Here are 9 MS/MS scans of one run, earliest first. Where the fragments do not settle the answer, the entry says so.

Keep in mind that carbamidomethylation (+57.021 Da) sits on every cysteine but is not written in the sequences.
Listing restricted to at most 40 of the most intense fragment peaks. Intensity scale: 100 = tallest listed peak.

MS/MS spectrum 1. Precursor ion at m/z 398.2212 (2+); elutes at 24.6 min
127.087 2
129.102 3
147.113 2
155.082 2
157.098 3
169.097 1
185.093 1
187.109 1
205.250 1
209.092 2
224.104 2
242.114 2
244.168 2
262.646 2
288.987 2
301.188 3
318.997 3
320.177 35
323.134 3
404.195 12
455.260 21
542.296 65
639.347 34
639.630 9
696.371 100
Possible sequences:
* VGPSGPPGK (99%)
Precursor mass error: -1.0 ppm
Cleavages seen: 6 of 8
Observed mass: 794.428 Da
Cleavage: one end was not made by the enzyme
Peak annotations:
127.087: internal GP-CO
129.102: a2
147.113: y1
155.082: internal GP
157.098: b2
185.093: internal PS
187.109: y2-NH3
224.104: internal GPS-H2O
242.114: internal GPS
262.646: y6-H2O^2
301.188: y3
320.177: y7^2
455.260: y5
542.296: y6
639.347: y7
696.371: y8

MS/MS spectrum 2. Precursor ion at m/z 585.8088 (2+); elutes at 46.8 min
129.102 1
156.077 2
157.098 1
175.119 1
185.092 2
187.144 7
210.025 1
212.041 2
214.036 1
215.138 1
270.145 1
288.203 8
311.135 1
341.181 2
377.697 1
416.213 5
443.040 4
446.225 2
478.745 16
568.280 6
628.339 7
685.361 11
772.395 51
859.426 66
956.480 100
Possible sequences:
* TLPSSGPQN[Deamidated]LR (70%)
* TLPSSGPQ[Deamidated]NLR (25%)
The site of the modification is ambiguous.
Observed mass: 1169.603 Da
Peak annotations for the leading candidate:
157.098: internal PS-CO
175.119: y1
185.092: internal PS
187.144: a2
215.138: b2
288.203: y2
377.697: y7-H2O^2
478.745: y9^2
628.339: y5
685.361: y6
772.395: y7
859.426: y8
956.480: y9

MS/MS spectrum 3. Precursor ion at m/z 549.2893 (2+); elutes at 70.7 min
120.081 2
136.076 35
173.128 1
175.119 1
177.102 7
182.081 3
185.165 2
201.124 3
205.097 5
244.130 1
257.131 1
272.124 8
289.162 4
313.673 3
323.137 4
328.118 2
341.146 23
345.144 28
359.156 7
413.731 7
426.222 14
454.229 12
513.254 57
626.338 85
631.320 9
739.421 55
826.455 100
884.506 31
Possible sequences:
* [Carbamyl]-DLSLLSHGGR (80%)
* anything else (20%)
Observed mass: 1096.564 Da
Peak annotations:
173.128: internal LS-CO
175.119: y1
201.124: internal LS
244.130: a2
257.131: y5^2
272.124: b2
289.162: y3
313.673: y6^2
341.146: b3-H2O
359.156: b3
413.731: y8^2
426.222: y4
454.229: b4-H2O
513.254: y5
626.338: y6
739.421: y7
826.455: y8

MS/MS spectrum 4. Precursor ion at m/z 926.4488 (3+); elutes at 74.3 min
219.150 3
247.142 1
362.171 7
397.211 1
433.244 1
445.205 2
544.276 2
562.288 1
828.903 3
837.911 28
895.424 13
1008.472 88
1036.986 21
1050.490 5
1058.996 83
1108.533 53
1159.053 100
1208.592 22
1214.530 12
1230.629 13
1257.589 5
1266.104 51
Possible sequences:
* FVN[Deamidated]VTVTPEDQCRPNNVCTGVLTR (90%)
Precursor mass error: -1.0 ppm
Cleavages seen: 9 of 23
Observed mass: 2776.325 Da
Peak annotations:
219.150: a2
247.142: b2
362.171: b3
544.276: b5-H2O
562.288: b5
828.903: y14-H2O^2
837.911: y14^2
895.424: y15^2
1008.472: y17^2
1050.490: y18-NH3^2
1058.996: y18^2
1108.533: y19^2
1159.053: y20^2
1208.592: y21^2
1230.629: y11
1257.589: y22-NH3^2
1266.104: y22^2

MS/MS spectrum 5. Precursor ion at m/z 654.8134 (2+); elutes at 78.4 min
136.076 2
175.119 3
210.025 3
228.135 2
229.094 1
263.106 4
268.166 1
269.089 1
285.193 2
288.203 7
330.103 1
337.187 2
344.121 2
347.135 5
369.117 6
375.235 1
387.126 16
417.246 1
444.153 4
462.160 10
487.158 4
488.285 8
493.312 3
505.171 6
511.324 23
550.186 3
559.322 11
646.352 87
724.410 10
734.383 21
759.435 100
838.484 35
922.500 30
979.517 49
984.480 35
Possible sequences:
* [Carbamyl]-DGNGYISAAELR (75%)
* anything else (25%)
Observed mass: 1307.612 Da
Peak annotations:
136.076: imm. Y
175.119: y1
229.094: internal GNG
288.203: y2
330.103: b3
369.117: b4-H2O
387.126: b4
417.246: y3
488.285: y4
550.186: b5
559.322: y5
646.352: y6
759.435: y7
922.500: y8
979.517: y9

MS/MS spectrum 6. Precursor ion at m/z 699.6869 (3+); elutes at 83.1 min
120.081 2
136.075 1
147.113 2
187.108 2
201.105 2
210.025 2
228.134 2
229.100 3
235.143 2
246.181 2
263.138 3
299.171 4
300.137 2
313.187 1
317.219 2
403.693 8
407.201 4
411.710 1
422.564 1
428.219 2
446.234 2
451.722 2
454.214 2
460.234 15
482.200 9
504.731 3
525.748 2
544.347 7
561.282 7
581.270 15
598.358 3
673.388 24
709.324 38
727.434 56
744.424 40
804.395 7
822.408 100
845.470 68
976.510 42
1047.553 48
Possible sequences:
* TDQHVQLPMAMTAENLAVK (99%)
Precursor mass error: -0.3 ppm
Cleavages seen: 14 of 18
Observed mass: 2096.039 Da
Cleavage: one end was not made by the enzyme
Peak annotations:
147.113: y1
201.105: internal PM-CO
228.134: internal VQ
229.100: internal PM
246.181: y2
299.171: internal NLA
300.137: internal PMA
317.219: y3
411.710: b7^2
451.722: b8-NH3^2
460.234: b8^2
482.200: b4
525.748: b9^2
544.347: y5
561.282: b10^2
581.270: b5
673.388: y6
709.324: b6
744.424: y7
804.395: b7-H2O
822.408: b7
845.470: y8
976.510: y9
1047.553: y10

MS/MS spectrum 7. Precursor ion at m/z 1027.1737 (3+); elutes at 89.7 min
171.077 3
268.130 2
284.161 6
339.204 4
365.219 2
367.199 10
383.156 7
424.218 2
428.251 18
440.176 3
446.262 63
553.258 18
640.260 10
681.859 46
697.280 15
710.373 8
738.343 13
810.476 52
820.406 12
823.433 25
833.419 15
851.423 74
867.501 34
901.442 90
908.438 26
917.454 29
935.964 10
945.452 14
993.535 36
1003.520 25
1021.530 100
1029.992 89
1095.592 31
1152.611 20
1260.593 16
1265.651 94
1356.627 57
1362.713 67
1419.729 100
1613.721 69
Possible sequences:
* GIP[Oxidation]GPVGEQGLP[Oxidation]GSP[Oxidation]GPDGPP[Oxidation]GPMGPP[Oxidation]GLP[Oxidation]GLK (35%)
* anything else (65%)
Observed mass: 3078.499 Da
Peak annotations:
171.077: internal P[Oxidation]G
268.130: internal P[Oxidation]GP
284.161: b3
367.199: internal P[Oxidation]GPV
383.156: internal P[Oxidation]GPD
424.218: internal P[Oxidation]GPVG
440.176: internal P[Oxidation]GPDG
681.859: y14^2
710.373: y15^2
810.476: y8
823.433: a9
833.419: b9-H2O
851.423: b9
867.501: y9
901.442: y19^2
908.438: b10
935.964: y20-H2O^2
993.535: a11
1003.520: b11-H2O
1021.530: b11
1029.992: y22^2
1095.592: y11
1152.611: y12
1265.651: y13
1362.713: y14
1419.729: y15

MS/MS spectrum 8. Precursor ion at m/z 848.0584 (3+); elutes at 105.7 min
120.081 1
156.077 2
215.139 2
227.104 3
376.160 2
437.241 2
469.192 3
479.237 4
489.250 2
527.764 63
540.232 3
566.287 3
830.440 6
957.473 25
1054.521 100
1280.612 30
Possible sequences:
* EIEDAAQFATADPEPPLEELGYH (90%)
Precursor mass error: -0.5 ppm
Cleavages seen: 6 of 22
Observed mass: 2541.153 Da
Cleavage: one end was not made by the enzyme
Peak annotations:
120.081: imm. F
156.077: y1
215.139: a2
227.104: internal PE
376.160: y3
437.241: internal EPPL
469.192: b4-H2O
479.237: y8^2
489.250: y4
527.764: y9^2
540.232: b5-H2O
566.287: internal PPLEE
957.473: y8
1054.521: y9
1280.612: y11

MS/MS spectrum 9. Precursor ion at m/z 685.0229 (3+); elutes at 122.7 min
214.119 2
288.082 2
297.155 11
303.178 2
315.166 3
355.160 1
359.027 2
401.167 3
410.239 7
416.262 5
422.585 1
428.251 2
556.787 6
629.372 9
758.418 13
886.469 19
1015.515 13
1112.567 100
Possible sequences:
* [Carbamyl]-GLTLLDGDLPEQENVLQR (85%)
* anything else (15%)
Precursor mass error: -0.9 ppm
Cleavages seen: 10 of 17
Observed mass: 2052.047 Da
Peak annotations:
214.119: b2
288.082: internal DGD
297.155: b3-H2O
303.178: y2
315.166: b3
355.160: internal PEQ
401.167: internal LDGD
410.239: b4-H2O
416.262: y3
428.251: b4
556.787: y9^2
629.372: y5
758.418: y6
886.469: y7
1015.515: y8
1112.567: y9

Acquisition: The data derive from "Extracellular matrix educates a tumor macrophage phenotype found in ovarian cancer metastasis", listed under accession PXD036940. Organism: Homo sapiens. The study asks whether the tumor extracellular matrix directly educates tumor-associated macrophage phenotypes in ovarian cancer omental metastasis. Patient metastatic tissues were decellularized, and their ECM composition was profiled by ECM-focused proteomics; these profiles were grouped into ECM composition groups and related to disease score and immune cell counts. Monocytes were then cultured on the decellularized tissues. Experimental condition: clinical group: ovarian cancer metastasis; extract: ECM enrichment, urea solubilization, trypsin digest. Digested with trypsin. Instrument used: Q Exactive.